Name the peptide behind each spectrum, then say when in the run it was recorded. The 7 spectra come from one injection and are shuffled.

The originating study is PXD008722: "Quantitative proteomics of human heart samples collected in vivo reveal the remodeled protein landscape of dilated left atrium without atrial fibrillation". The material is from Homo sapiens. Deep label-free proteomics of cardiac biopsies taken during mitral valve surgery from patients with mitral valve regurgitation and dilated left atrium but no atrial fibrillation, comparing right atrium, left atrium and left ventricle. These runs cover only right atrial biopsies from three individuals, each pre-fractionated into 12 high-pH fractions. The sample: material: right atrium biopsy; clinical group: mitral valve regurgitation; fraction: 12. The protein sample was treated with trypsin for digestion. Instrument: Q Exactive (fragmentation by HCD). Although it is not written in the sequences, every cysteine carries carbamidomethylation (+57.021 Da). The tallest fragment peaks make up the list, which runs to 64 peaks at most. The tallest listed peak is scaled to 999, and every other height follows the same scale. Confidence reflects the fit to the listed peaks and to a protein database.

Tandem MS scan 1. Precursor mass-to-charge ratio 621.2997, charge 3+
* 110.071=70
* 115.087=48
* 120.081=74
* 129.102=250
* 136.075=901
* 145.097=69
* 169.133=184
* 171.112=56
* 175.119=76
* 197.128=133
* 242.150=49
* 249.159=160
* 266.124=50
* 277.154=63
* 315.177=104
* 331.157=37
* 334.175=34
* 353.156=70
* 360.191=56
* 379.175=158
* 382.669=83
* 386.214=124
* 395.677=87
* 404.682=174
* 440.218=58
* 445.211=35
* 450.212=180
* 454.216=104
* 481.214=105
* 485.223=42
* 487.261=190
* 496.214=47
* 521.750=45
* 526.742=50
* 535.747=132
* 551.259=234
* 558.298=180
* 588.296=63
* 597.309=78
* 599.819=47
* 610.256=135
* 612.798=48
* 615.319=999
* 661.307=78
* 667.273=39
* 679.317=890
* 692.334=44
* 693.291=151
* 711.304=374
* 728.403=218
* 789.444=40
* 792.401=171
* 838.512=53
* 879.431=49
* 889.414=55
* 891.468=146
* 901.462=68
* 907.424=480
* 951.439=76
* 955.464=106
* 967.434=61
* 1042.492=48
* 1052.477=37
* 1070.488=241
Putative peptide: SQHQETPVYLGATAGM(+15.99)R [99%]
Assigned peaks:
y1 175.119
y3 379.175
y4 450.212
y5 551.259
y7 679.317
y8 792.401
y9 955.464
b3 353.156
b4 481.214
b5 610.256
b6 711.304
b7^2 404.682
b8 907.424
b8^2 454.216
b9 1070.488
b9^2 535.747
y3-CH4SO 315.177
y4-CH4SO 386.214
y5-CH4SO 487.261
y6-CH4SO 558.298
y7-CH4SO 615.319
y7-H2O 661.307
y7-H2O^2 331.157
y8-CH4SO 728.403
y9-CH4SO 891.468
b6-H2O 693.291
b7-H2O^2 395.677
b8-H2O 889.414
b8-H2O^2 445.211
b9-H2O 1052.477
b9-H2O^2 526.742
a8 879.431
a9 1042.492
internal PV-CO 169.133
internal LG 171.112
internal PV 197.128
internal LGA 242.150
internal YL-CO 249.159
internal QH 266.124
internal YL 277.154
internal YLG 334.175
internal PVY 360.191
internal HQET 496.214
imm(H) 110.071
imm(Y) 136.075
Elution time: 24.2 minutes

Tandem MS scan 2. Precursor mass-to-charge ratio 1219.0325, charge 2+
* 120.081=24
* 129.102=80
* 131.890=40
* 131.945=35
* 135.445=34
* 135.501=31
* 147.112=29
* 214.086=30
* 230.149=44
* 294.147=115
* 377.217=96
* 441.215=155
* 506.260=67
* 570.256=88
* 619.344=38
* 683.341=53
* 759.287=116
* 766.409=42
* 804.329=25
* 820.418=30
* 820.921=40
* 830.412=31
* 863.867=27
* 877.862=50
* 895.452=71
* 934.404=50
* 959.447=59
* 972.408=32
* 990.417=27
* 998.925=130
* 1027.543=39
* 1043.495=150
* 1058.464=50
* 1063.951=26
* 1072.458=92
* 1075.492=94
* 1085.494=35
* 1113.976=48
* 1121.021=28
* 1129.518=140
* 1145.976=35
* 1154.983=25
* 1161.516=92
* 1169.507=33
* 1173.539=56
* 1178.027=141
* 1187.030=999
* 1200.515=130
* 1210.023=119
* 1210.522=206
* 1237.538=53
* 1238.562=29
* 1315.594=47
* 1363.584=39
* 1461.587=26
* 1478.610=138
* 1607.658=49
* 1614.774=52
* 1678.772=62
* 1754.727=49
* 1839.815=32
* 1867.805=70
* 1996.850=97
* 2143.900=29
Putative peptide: DGDKNNDGRIDYDEFLEFM(+15.99)K [99%]
Assigned peaks:
y1 147.112
y2 294.147
y3 441.215
y4 570.256
y5 683.341
y6 830.412
y7 959.447
y9 1237.538
y13 1678.772
y17^2 1075.492
y19^2 1161.516
b7 759.287
b9 972.408
b10 1085.494
b11 1200.515
b12 1363.584
b13 1478.610
b14 1607.658
b14^2 804.329
b15 1754.727
b15^2 877.862
b16 1867.805
b16^2 934.404
b17 1996.850
b17^2 998.925
b18 2143.900
b18^2 1072.458
b19^2 1145.976
y1-H2O 129.102
y2-CH4SO 230.149
y3-CH4SO 377.217
y4-CH4SO 506.260
y5-CH4SO 619.344
y6-CH4SO 766.409
y7-CH4SO 895.452
y9-CH4SO 1173.539
y13-CH4SO 1614.774
y17-CH4SO^2 1043.495
y19-CH4SO^2 1129.518
b13-NH3 1461.587
b17-NH3^2 990.417
b18-NH3^2 1063.951
a16 1839.815
prec-CH4SO^2 1187.030
prec-H2O^2 1210.023
prec-NH3^2 1210.522
imm(F) 120.081
Elution time: 50.9 minutes

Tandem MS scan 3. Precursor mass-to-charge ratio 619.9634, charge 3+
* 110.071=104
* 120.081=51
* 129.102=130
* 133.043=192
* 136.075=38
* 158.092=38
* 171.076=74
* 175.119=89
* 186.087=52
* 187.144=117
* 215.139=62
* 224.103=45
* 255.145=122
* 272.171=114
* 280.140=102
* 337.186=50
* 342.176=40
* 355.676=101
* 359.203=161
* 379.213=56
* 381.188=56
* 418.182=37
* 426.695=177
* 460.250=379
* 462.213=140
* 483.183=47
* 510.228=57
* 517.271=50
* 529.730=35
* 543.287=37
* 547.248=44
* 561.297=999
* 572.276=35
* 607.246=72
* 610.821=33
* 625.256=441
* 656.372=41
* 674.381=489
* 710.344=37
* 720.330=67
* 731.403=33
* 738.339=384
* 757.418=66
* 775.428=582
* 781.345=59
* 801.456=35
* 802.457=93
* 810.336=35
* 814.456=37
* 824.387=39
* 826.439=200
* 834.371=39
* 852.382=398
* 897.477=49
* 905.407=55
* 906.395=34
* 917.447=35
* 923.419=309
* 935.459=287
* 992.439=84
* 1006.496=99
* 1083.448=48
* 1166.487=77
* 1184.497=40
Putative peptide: AAHTEDINACTLTTSPR [99%]
Assigned peaks:
y1 175.119
y2 272.171
y3 359.203
y4 460.250
y5 561.297
y6 674.381
y7 775.428
y8 935.459
y9 1006.496
b3 280.140
b4 381.188
b5 510.228
b6 625.256
b7 738.339
b8 852.382
b8^2 426.695
b9 923.419
b9^2 462.213
b10 1083.448
b11 1184.497
y1-NH3 158.092
y2-NH3 255.145
y3-NH3 342.176
y5-H2O 543.287
y6-H2O 656.372
y7-H2O 757.418
y7-H2O^2 379.213
y8-H2O 917.447
b6-H2O 607.246
b7-H2O 720.330
b8-H2O 834.371
b8-NH3^2 418.182
b9-H2O 905.407
b9-NH3 906.395
b11-H2O 1166.487
a7 710.344
a8 824.387
internal NA 186.087
internal TL-CO 187.144
internal TL 215.139
internal HTED 483.183
imm(H) 110.071
imm(C(cam)) 133.043
Elution time: 26.1 minutes

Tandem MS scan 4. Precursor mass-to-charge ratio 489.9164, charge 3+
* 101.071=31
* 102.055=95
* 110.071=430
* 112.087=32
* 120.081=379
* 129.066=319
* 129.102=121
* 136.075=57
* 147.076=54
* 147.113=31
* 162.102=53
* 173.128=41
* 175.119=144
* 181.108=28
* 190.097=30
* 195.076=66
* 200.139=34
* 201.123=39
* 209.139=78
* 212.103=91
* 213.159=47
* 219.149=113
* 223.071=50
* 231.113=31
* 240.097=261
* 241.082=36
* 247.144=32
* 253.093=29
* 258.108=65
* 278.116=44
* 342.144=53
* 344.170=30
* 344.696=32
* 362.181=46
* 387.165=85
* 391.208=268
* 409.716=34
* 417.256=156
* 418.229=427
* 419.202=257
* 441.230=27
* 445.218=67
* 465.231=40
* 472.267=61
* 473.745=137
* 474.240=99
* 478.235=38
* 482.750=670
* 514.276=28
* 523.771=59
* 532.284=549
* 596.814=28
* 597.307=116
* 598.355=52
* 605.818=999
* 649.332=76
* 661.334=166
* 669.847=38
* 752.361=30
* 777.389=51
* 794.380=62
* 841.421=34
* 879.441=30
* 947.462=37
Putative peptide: EQFVEFRDKNR [99%]
Assigned peaks:
y1 175.119
y3 417.256
y4 532.284
y5^2 344.696
y6^2 418.229
y7^2 482.750
y9^2 605.818
y10^2 669.847
b2 258.108
y4-H2O 514.276
y6-NH3^2 409.716
y7-NH3 947.462
y7-H2O^2 473.745
y7-NH3^2 474.240
y8-NH3^2 523.771
y9-H2O^2 596.814
y9-NH3^2 597.307
y10-NH3^2 661.334
b2-H2O 240.097
b2-NH3 241.082
b3-H2O 387.165
a1 102.055
internal FV-CO 219.149
internal FV 247.144
internal FRD 419.202
imm(Q) 101.071
imm(R-NH3) 112.087
imm(F) 120.081
Elution time: 19.6 minutes

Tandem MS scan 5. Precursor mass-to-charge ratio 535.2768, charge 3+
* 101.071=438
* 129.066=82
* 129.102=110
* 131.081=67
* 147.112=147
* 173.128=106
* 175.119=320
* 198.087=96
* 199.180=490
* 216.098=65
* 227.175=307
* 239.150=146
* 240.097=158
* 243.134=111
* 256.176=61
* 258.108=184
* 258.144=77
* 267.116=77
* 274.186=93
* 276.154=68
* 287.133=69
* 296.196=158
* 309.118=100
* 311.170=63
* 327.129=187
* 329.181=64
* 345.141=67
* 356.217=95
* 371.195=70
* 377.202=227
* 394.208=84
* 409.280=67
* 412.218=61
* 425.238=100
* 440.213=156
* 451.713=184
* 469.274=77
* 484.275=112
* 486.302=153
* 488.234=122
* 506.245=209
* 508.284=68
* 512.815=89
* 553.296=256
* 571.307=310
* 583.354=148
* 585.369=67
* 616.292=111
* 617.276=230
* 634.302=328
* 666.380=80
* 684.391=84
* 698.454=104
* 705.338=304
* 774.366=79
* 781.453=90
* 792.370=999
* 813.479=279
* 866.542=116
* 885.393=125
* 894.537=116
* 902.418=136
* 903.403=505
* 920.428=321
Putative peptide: LLEQSIQSAQETEK [99%]
Assigned peaks:
y1 147.112
y2 276.154
y3 377.202
y4 506.245
y5 634.302
y6 705.338
y7 792.370
y8 920.428
b2 227.175
b3 356.217
b4 484.275
b5 571.307
b6 684.391
y1-H2O 129.102
y2-H2O 258.144
y4-H2O 488.234
y5-H2O 616.292
y5-NH3 617.276
y7-H2O 774.366
y8-H2O 902.418
y8-NH3 903.403
y8-H2O^2 451.713
b5-H2O 553.296
b6-H2O 666.380
a2 199.180
internal QS-H2O 198.087
internal QS 216.098
internal EQ-H2O 240.097
internal LE 243.134
internal EQ 258.108
internal QSA 287.133
internal QSI-H2O 311.170
internal EQS-H2O 327.129
internal QSI 329.181
internal EQS 345.141
imm(Q) 101.071
Likely also present: VRDIVPTLR, charge 2, m/z 534.83; its peaks: y1 175.119, b2 256.176, y4 486.302, b5 583.354, y5 585.369, y6 698.454, b7 781.453, y7 813.479, b8 894.537
Elution time: 28.7 minutes

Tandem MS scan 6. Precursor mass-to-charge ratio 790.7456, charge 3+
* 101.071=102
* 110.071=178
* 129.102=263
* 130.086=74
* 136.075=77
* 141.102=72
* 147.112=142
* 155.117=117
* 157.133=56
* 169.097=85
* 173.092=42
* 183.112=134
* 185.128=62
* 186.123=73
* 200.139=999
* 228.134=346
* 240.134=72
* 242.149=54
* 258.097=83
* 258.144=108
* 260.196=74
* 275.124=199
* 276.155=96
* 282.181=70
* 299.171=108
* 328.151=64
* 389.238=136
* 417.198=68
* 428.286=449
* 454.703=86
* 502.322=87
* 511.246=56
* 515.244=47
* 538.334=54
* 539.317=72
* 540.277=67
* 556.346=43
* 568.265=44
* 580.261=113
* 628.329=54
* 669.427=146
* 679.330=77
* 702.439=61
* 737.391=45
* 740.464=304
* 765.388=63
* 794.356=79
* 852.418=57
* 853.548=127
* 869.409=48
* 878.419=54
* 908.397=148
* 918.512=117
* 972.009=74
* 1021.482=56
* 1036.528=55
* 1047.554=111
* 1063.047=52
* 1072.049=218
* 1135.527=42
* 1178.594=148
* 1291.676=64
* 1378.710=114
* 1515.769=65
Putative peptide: NIAEGKEIHSLMESESLLLEK [99%]
Assigned peaks:
y1 147.112
y2 276.155
y3 389.238
y4 502.322
y6 702.439
y8 918.512
y9 1047.554
y10 1178.594
y11 1291.676
y12 1378.710
y13 1515.769
y17^2 972.009
y18^2 1036.528
y19^2 1072.049
b2 228.134
b3 299.171
b10^2 540.277
b16^2 878.419
y1-H2O 129.102
y1-NH3 130.086
y2-H2O 258.144
y19-H2O^2 1063.047
b16-H2O^2 869.409
a2 200.139
internal IA-CO 157.133
internal IA 185.128
internal GK 186.123
internal SESL 417.198
imm(H) 110.071
Elution time: 52.7 minutes

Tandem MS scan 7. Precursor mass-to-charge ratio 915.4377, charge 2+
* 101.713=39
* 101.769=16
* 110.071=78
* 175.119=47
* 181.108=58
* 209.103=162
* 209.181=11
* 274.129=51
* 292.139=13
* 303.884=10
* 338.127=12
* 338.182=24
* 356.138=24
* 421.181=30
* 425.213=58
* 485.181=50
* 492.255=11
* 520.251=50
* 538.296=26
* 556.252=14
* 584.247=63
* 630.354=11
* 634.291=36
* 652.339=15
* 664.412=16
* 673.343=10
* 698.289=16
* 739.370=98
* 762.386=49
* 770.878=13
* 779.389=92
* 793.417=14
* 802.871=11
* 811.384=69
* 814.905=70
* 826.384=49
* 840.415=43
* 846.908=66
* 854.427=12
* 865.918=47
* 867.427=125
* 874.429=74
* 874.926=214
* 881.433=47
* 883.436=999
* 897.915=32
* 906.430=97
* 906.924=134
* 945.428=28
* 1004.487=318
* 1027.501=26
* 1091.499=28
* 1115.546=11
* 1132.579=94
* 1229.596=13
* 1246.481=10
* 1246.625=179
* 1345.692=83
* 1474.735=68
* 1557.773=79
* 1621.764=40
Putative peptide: HAM(+15.99)EVNKHQSNISYR [99%]
Assigned peaks:
y1 175.119
y2 338.182
y3 425.213
y4 538.296
y5 652.339
y6 739.370
y7 867.427
y8 1004.487
y9 1132.579
y10 1246.625
y11 1345.692
y11^2 673.343
y12 1474.735
y13 1621.764
y13^2 811.384
y14^2 846.908
b2 209.103
b3 356.138
b4 485.181
b5 584.247
b6 698.289
b7 826.384
b9 1091.499
y9-NH3 1115.546
y10-NH3 1229.596
y13-CH4SO 1557.773
y13-CH4SO^2 779.389
y13-NH3^2 802.871
y14-CH4SO^2 814.905
b3-CH4SO 292.139
b3-H2O 338.127
b4-CH4SO 421.181
b5-CH4SO 520.251
b6-CH4SO 634.291
b7-CH4SO 762.386
b8-H2O 945.428
b9-CH4SO 1027.501
a2 181.108
a5 556.252
prec-CH4SO^2 883.436
prec-H2O^2 906.430
prec-NH3^2 906.924
imm(H) 110.071
Elution time: 9.2 minutes